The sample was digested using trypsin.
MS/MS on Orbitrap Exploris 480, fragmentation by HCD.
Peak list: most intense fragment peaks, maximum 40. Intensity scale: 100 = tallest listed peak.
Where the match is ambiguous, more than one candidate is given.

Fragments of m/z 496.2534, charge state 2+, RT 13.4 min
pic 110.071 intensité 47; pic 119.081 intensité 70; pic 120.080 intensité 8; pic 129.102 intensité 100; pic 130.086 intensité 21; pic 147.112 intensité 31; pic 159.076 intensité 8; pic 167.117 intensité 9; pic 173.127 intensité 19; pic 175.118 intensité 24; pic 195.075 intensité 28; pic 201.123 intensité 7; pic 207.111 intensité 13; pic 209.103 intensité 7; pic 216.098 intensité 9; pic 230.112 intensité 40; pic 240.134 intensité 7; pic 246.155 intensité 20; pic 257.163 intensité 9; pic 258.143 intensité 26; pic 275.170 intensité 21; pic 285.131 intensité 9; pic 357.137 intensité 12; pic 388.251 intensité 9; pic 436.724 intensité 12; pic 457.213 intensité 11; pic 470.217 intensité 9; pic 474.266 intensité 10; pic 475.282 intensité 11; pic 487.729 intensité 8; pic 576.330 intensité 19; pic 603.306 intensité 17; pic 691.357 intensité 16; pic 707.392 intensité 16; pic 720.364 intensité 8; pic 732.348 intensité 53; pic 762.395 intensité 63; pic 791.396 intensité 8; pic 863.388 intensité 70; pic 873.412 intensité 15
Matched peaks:
| m/z | ion |
|---|---|
| 129.102 | y1-H2O |
| 762.395 | y7 |
| 230.112 | b2 |
| 147.112 | y1 |
| 258.143 | y2-NH3 |
| 275.170 | y2 |
| 130.086 | y1-NH3 |
| 576.330 | y5 |
| 691.357 | y6 |
| 436.724 | y8-H2O++ |
| 475.282 | y4 |
| 388.251 | y3 |
ID: TQADTSIQK
Probability: 99%
Not ruled out: none found
Modifications: none
Theoretical neutral mass: 990.4982 Da
Matched intensity: 41%
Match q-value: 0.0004
Order taken from the database: T1-Q2